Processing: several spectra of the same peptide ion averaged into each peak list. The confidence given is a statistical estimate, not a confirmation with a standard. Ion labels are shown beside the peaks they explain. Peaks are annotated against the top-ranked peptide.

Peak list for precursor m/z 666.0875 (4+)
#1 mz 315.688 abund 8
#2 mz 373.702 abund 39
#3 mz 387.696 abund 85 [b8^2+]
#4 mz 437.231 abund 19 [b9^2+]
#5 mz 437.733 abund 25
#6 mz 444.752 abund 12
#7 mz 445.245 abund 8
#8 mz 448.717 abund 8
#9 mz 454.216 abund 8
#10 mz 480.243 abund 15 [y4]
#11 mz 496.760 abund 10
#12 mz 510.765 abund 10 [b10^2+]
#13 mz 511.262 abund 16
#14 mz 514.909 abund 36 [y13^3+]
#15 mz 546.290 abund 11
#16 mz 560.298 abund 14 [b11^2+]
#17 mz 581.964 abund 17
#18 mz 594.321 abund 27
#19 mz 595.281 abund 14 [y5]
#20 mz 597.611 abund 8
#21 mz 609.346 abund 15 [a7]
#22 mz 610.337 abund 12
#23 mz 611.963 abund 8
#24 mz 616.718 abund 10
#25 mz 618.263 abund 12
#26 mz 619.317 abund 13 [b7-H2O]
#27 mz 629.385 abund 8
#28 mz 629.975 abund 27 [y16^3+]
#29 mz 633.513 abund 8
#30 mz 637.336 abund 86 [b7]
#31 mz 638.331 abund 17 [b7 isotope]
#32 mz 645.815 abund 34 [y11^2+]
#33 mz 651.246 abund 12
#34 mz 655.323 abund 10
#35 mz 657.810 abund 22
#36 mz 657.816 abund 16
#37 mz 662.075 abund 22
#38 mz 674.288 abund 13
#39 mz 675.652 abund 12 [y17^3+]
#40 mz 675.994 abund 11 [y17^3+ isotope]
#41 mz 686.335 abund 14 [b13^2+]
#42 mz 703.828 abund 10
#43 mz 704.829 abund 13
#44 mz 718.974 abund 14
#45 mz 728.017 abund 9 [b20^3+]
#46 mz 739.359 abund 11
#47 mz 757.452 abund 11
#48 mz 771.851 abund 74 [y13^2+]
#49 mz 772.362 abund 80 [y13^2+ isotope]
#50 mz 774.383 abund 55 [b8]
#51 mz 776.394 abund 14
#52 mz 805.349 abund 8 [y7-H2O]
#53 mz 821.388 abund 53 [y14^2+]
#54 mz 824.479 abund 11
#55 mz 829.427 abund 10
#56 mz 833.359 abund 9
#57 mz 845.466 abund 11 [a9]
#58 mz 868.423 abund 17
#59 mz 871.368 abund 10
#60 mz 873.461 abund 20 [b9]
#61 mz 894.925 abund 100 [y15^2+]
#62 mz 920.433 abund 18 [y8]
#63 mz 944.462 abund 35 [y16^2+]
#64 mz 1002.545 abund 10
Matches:
* RPGAGPTHVFVHDVDRPVEDAFSR (90%)
Mods: none
Matched intensity: 64%
Bond coverage: 9 of 23
Residues the ladder does not order: R1-T7, H12-D13, V14-R16, P17-E19, A21-R24

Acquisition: Taxon: Zea mays. How were the ions fragmented? By CID.